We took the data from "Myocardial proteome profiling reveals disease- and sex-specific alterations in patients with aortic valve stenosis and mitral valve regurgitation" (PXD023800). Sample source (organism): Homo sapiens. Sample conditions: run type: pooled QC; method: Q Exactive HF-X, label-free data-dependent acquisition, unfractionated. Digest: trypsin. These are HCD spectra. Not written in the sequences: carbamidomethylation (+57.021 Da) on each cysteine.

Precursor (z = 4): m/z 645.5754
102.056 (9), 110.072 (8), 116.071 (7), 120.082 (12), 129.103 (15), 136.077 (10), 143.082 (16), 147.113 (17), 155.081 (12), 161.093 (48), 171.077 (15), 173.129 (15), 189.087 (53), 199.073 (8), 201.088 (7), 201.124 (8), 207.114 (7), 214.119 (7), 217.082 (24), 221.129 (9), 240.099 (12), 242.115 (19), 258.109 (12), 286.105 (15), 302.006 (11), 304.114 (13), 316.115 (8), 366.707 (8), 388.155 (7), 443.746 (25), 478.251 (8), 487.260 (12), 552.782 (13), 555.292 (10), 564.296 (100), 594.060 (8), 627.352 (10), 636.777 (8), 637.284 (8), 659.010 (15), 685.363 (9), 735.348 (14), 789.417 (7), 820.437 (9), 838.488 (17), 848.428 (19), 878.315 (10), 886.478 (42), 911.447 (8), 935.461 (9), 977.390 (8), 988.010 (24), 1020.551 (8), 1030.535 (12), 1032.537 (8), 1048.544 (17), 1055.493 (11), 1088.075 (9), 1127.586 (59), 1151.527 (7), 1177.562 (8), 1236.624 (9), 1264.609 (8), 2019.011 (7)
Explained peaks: imm(E) (102.056), imm(H) (110.072), y1-H2O (129.103), imm(Y) (136.077), y1 (147.113), internal-PG (155.081), a2 (161.093), b2-H2O (171.077), b2 (189.087), internal-SE-H2O (199.073), y2-NH3 (201.124), internal-SE (217.082), internal-PGS (242.115), b3-H2O (258.109), internal-SSE-H2O (286.105), internal-SSE (304.114), y6 2+ (366.707), y8 2+ (443.746), y9-H2O 2+ (478.251), y9 2+ (487.260), y11-H2O 2+ (555.292), y11 2+ (564.296), y19 3+ (659.010), y7 (789.417), y8 (886.478), y19 2+ (988.010), y10 (1030.535), y21 2+ (1088.075), y11 (1127.586)
Interpretation: TSSESIYSRPGSSIPGSPGHTIYAK (confidence 0.90)
PTMs: none; Chemical formula: C112H175N31O39; Monoisotopic mass: 2578.2663 Da; Error: +2.4 ppm; Bond coverage: 10 of 24; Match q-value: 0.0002; Organism: Homo sapiens; Measured neutral mass: 2578.272 Da; Stretches of unproven order: T1-S2, S3-E4, S5-I6, Y7-I14, H20-A24